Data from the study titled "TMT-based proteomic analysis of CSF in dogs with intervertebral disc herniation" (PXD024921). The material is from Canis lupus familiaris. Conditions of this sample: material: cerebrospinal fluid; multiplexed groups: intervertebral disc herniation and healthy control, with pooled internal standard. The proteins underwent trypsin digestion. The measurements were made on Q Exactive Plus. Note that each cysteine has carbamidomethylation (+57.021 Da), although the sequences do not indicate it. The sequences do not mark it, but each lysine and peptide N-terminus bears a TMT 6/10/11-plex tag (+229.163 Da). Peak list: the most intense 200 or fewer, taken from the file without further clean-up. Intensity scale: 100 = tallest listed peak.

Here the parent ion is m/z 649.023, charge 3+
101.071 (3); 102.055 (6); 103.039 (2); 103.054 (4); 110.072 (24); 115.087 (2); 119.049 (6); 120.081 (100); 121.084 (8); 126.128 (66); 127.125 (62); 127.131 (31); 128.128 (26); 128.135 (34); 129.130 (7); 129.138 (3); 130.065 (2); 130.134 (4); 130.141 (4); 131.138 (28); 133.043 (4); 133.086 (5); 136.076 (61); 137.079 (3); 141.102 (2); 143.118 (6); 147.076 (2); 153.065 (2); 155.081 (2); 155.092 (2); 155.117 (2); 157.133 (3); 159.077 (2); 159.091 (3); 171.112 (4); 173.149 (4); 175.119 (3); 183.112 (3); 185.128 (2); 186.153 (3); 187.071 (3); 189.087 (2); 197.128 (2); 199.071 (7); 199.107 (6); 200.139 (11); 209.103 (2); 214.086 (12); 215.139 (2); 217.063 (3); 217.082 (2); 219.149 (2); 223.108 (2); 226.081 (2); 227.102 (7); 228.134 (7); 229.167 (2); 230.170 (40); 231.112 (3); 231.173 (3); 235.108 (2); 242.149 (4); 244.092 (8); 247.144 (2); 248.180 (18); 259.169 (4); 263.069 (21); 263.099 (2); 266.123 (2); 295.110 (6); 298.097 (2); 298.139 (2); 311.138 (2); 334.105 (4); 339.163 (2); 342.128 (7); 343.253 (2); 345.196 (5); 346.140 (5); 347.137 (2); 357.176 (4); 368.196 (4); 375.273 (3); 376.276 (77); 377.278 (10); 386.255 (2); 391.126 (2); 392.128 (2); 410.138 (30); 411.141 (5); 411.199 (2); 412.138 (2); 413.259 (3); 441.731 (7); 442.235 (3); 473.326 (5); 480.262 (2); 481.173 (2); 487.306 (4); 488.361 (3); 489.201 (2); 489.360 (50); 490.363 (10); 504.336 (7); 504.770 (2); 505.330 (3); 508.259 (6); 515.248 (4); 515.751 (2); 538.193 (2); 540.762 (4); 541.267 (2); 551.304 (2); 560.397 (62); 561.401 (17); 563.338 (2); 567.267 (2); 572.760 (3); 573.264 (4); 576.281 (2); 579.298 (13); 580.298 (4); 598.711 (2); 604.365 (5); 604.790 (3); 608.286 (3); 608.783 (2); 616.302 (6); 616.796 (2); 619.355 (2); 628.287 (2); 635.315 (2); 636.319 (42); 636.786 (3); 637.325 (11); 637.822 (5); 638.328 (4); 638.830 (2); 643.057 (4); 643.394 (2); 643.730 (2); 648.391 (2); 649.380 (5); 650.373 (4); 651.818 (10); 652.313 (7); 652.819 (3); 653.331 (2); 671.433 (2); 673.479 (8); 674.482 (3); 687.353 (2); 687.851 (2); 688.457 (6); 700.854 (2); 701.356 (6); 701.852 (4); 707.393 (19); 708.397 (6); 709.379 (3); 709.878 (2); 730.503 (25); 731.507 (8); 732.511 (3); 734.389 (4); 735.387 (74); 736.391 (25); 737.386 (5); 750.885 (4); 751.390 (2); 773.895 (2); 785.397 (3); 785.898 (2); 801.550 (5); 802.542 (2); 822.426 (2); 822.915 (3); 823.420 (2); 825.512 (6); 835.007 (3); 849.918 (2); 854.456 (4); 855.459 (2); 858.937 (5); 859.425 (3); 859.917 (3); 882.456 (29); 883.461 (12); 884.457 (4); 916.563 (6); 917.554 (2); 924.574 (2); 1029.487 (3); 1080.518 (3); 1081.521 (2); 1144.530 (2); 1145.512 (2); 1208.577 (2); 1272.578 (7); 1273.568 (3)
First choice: DYAGVFM[+15.9949]DAGLALK 99%
Modified residues: oxidation on M7
Molecular formula: C83[13C]8H143N17[15N]2O25S
Calculated mass: 1944.0432 Da
Explained intensity: 72%
Protein match: Complement C3 (C3, A0A8C0NYP3)
Protein positions: 682-695
Protein's organism: Canis lupus
Identified fragments:
120.081  imm F
121.084  imm F iso1
126.128  tag reporter
127.125  tag reporter
127.131  tag reporter
128.128  tag reporter
128.135  tag reporter
129.130  tag reporter
129.138  tag reporter
130.134  tag reporter
130.141  tag reporter
131.138  tag reporter
136.076  imm Y
137.079  imm Y iso1
143.118  GL-CO internal
157.133  LA-CO internal
159.077  DA-CO internal
171.112  GL internal
185.128  LA internal
187.071  DA internal
219.149  VF-CO internal
228.134  AGV internal
230.170  whole tag
231.173  whole tag iso1
235.108  YA internal
242.149  AGL internal
244.092  DAG internal
247.144  VF internal
263.069  M[+15.9949]D internal
295.110  FM[+15.9949] internal
334.105  M[+15.9949]DA internal
345.196  b1
357.176  DAGL internal
376.276  y1
377.278  y1 iso1
391.126  M[+15.9949]DAG internal
410.138  FM[+15.9949]D internal
411.141  FM[+15.9949]D internal iso1
480.262  a2
481.173  FM[+15.9949]DA internal
489.360  y2
490.363  y2 iso1
508.259  b2
551.304  a3
560.397  y3
561.401  y3 iso1
579.298  b3
580.298  b3 iso1
636.319  b4
637.325  b4 iso1
638.328  b4 iso2
673.479  y4
674.482  y4 iso1
707.393  a5
708.397  a5 iso1
730.503  y5
731.507  y5 iso1
732.511  y5 iso2
735.387  b5
736.391  b5 iso1
854.456  a6
855.459  a6 iso1
882.456  b6
883.461  b6 iso1
884.457  b6 iso2
916.563  y7
1029.487  b7
1080.518  b8-CH4SO
1081.521  b8-CH4SO iso1
1208.577  b10-CH4SO
1272.578  b10